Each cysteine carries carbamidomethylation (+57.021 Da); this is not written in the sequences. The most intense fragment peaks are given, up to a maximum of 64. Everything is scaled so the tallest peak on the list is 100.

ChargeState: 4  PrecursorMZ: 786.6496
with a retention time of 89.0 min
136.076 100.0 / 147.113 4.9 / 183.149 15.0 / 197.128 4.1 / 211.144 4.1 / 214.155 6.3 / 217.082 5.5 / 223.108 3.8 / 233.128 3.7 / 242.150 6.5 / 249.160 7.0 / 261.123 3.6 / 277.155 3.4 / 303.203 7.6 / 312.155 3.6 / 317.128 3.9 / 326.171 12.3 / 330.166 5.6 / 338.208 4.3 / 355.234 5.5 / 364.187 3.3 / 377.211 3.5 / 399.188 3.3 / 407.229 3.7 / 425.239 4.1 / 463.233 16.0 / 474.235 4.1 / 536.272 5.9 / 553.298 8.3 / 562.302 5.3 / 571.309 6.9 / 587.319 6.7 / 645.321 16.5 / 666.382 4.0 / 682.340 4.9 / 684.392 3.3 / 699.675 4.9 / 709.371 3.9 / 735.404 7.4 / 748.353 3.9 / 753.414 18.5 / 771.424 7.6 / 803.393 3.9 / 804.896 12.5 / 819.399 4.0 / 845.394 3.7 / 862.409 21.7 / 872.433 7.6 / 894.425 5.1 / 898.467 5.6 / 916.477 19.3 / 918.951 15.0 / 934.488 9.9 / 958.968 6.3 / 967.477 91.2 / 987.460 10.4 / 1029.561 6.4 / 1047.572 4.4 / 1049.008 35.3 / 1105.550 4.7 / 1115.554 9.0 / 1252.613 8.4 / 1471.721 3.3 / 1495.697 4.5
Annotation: y1+ 147.113, y3+ 303.203, y4+ 463.233, y5+ 562.302, y6+ 709.371, y7+ 872.433, y8+ 987.460, y9+ 1115.554, y10+ 1252.613, y12+ 1495.697, y12++ 748.353, y13++ 804.896, y14++ 862.409, y15++ 918.951, y16++ 967.477, y16+++ 645.321, y17++ 1049.008, y17+++ 699.675, y18++ 1105.550, b2+ 242.150, b3+ 355.234, b5+ 571.309, b6+ 684.392, b7+ 771.424, b8+ 934.488, b9+ 1047.572, y16-NH3++ 958.968, b3-NH3+ 338.208, b4-NH3+ 425.239, b5-H2O+ 553.298, b6-H2O+ 666.382, b7-H2O+ 753.414, b8-H2O+ 916.477, b9-H2O+ 1029.561, a2+ 214.155, int PI-CO 183.149, int PI 211.144, int SE 217.082, int YP-CO 233.128, int YI-CO 249.160, int YP 261.123, int YI 277.155, int LSE-H2O 312.155, int VCG 317.128, int PID 326.171, int LSE 330.166, int LSY 364.187, int PIDLNE 682.340, Y immonium 136.076
Candidates, best first:
#1 QLLSELSYIYPIDLNEHKDYFVCGVK | confident, 99%
Precursor error: +0.2 ppm | Intensity explained: 89% | Measured neutral mass: 3142.569 Da | Residues whose order the peaks leave open: Q1-L2, S4-E5, N15-E16, G24-V25

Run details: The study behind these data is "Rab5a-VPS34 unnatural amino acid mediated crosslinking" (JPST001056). Source species: Homo sapiens. The study maps where GTP-bound Rab5a binds the human VPS34 lipid kinase complex II, using a Rab5a mutant carrying the crosslinking unnatural amino acid BrCO6K at position 84. Purified VPS34 alone or complex II was incubated with Rab5a-GTP-BrCO6K. The crosslinked gel band near 126 kDa from each reaction was analysed by LC-MS/MS to identify crosslinked residues. Experimental condition: material: SDS-PAGE gel band of crosslinked product (~126 kDa); treatment: crosslinking with Rab5a(Q79L)-GTP carrying BrCO6K at position 84; crosslinking partner: VPS34 complex II. Protease for the digest: trypsin. Mass spectrometer: Orbitrap Fusion Lumos.